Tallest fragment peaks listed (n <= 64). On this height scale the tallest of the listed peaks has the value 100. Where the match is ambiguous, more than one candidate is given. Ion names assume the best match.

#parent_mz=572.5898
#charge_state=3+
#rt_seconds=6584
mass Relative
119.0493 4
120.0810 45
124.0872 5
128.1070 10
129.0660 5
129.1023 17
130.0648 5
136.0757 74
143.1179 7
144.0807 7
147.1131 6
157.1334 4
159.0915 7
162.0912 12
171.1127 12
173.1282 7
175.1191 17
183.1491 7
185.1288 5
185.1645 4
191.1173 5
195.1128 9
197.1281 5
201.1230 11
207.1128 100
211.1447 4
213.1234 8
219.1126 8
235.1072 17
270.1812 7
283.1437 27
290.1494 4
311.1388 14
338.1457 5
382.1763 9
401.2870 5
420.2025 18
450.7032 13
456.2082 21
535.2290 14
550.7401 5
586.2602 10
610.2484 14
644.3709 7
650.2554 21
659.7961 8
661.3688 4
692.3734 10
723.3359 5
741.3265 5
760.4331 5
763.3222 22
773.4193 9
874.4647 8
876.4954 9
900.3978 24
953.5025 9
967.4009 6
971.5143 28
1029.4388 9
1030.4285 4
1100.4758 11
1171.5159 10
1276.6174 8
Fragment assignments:
- y1 +R, 175.12
- y3 +MN, 420.20
- y4 +D, 535.23
- y5 +D, 650.26
- y6 2+ +L, 382.18
- y7 +H, 900.40
- y7 2+, 450.70
- y8 +E, 1029.44
- y9 +A, 1100.48
- y9 2+, 550.74
- y10 +A, 1171.52
- y10 2+, 586.26
- y11 2+ +F, 659.80
- y12 2+ +Y, 741.33
- b2 +SF, 235.11
- a2, 207.11
- internal FA-CO, 191.12
- internal FA, 219.11
- internal FY-CO, 283.14
- internal FAA, 290.15
- internal FY, 311.14
- internal AEH, 338.15
- immonium F, 120.08
- immonium Y, 136.08
Call: SFYFAAEHLDDMNR
P(correct): 99%
Competing matches: none close
Modified residues: none
Calculated monoisotopic mass: 1714.7410 Da
Precursor mass error: +3.9 ppm
From protein: Connector enhancer of kinase suppressor of ras 2 (Cnksr2, Q80YA9)
Taxon: Mus musculus
Residues whose order the peaks leave open: S1-F2, M12-N13

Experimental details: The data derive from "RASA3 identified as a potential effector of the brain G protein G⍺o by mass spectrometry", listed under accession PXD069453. Sample origin: Mus musculus. Proteins were proteolysed with trypsin. Source instrument: Q Exactive Plus.